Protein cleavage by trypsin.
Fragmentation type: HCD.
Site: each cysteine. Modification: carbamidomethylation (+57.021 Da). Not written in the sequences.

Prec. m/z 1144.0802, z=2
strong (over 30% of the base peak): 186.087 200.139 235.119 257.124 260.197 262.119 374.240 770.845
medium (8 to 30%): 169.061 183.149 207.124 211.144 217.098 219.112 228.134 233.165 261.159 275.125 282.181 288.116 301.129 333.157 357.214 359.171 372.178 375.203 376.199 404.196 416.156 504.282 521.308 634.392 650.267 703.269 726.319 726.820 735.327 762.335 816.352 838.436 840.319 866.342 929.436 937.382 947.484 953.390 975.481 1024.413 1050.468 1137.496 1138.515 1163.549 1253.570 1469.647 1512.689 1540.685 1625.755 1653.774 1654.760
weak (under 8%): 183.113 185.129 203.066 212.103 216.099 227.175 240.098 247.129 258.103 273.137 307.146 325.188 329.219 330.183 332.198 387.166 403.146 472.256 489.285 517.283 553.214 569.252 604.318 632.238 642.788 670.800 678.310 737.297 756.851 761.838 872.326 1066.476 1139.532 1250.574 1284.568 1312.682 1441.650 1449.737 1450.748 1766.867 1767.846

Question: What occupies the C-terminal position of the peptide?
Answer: That is lysine (K).

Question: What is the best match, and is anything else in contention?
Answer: ANAFLSPHHYDSEAILFNIK - 99%

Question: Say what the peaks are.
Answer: {"y(2)": 260.197, "y(3)": 374.240, "y(4)": 521.308, "y(5)": 634.392, "y(11)": 1312.682, "y(12)": 1449.737, "b(2)": 186.087, "b(3)": 257.124, "b(4)": 404.196, "b(5)": 517.283, "b(9)": 975.481, "b(11)": 1253.570, "b(12)++": 670.800, "b(13)": 1469.647, "b(13)++": 735.327, "b(14)": 1540.685, "b(14)++": 770.845, "b(15)": 1653.774, "b(16)": 1766.867, "y(3)-NH3": 357.214, "y(4)-NH3": 504.282, "b(2)-NH3": 169.061, "b(3)-NH3": 240.098, "b(4)-NH3": 387.166, "b(13)-H2O++": 726.319, "b(13)-NH3++": 726.820, "b(14)-H2O++": 761.838, "b(14)-NH3++": 762.335, "a(4)": 376.199, "a(5)": 489.285, "a(9)": 947.484, "a(13)": 1441.650, "a(14)": 1512.689, "internal-AI": 185.129, "internal-NI-CO": 200.139, "internal-DS": 203.066, "internal-PH-CO": 207.124, "internal-AF": 219.112, "internal-IL": 227.175, "internal-NI": 228.134, "internal-FL-CO": 233.165, "internal-PH": 235.119, "internal-HH-CO": 247.129, "internal-FL": 261.159, "internal-FN": 262.119, "internal-HY-CO": 273.137, "internal-HH": 275.125, "internal-HY": 301.129, "internal-AFL": 332.198, "internal-NAF": 333.157, "internal-PHH": 372.178, "internal-LFN": 375.203, "internal-DSEA": 403.146, "internal-HYD": 416.156, "internal-HHYD": 553.214, "internal-PHHYD": 650.267, "internal-PHHYDS": 737.297, "y(12) 13C": 1450.748}